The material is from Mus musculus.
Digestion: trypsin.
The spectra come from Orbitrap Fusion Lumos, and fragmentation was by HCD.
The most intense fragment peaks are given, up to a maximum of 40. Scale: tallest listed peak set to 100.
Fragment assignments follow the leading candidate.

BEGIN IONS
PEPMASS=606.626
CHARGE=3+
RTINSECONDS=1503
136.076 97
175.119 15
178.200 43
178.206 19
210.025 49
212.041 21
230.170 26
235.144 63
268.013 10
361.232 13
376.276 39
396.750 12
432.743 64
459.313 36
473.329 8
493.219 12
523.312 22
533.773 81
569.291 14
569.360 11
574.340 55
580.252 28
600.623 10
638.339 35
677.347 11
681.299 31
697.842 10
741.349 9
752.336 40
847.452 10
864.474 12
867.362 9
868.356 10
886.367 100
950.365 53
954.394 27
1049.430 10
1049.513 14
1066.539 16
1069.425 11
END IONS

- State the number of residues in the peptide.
  Length: 14 residues.

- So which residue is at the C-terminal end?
  Arginine [R].

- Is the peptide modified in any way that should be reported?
  Yes. Modification(s): a TMT 6/10/11-plex tag on the N-terminus and carbamidomethylation on C13.

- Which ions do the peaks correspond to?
  175.119 -> y1; 493.219 -> y4; 580.252 -> y5; 681.299 -> y6; 752.336 -> y7; 867.362 -> y8; 954.394 -> y9; 1069.425 -> y10; 864.474 -> b5; 432.743 -> b5++; 1066.539 -> b7; 533.773 -> b7++; 569.291 -> b8++; 569.360 -> b3-NH3; 847.452 -> b5-NH3; 1049.513 -> b7-NH3; 697.842 -> b11-H2O++; 600.623 -> parent-H2O+++; 136.076 -> imm(Y); 230.170 -> intact tag

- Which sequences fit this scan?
  [TMT6plex]-RVTYDSDATSSAC[Carbamidomethyl]R
Assignment confidence: 0.99

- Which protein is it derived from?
  Leptin receptor gene-related protein (Leprot, O89013), residues 54 to 67.

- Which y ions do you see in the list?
  y1, y4, y5, y6, y7, y8, y9 and y10.